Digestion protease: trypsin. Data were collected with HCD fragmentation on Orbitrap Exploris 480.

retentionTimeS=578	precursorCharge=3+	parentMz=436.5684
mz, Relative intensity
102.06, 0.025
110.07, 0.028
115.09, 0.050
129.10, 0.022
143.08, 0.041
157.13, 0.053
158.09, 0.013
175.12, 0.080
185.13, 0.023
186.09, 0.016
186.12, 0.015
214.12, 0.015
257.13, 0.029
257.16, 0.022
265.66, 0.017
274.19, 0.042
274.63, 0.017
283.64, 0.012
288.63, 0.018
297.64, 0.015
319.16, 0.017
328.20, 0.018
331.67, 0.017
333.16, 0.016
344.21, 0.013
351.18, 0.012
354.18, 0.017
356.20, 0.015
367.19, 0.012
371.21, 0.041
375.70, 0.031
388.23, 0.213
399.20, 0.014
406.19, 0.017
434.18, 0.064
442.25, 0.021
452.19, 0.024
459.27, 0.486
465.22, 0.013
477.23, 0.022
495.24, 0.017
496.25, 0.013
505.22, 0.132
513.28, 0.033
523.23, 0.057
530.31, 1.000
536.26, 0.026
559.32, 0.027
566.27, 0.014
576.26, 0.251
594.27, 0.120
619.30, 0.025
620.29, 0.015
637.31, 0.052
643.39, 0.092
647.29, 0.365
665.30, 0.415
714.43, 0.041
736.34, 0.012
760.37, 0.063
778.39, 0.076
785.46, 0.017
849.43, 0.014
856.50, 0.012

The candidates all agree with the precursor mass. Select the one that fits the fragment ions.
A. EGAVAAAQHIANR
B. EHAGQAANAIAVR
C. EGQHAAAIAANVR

Candidate C, EGQHAAAIAANVR.

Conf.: 0.99
Peak identities: a1 = 102.06, imm H = 110.07, int AA-CO = 115.09, int AA = 143.08, int AI-CO = 157.13, y1-NH3 = 158.09, y1 = 175.12, int AI = 185.13, int GQ = 186.09, int NV-CO = 186.12, int NV = 214.12, int AAN = 257.13, y2-NH3 = 257.16, y5++ = 265.66, y2 = 274.19, b6-H2O++ = 288.63, b6++ = 297.64, b7++ = 333.16, int HAAA = 351.18, int AANV = 356.20, y3-NH3 = 371.21, y3 = 388.23, b4-H2O = 434.18, y4-NH3 = 442.25, b4 = 452.19, y4 = 459.27, a5 = 495.24, b5-H2O = 505.22, y5-NH3 = 513.28, b5 = 523.23, y5 = 530.31, a6 = 566.27, b6-H2O = 576.26, b6 = 594.27, a7 = 637.31, y6 = 643.39, b7-H2O = 647.29, b7 = 665.30, y7 = 714.43, b8-H2O = 760.37, b8 = 778.39, y8 = 785.46, b9 = 849.43, y9 = 856.50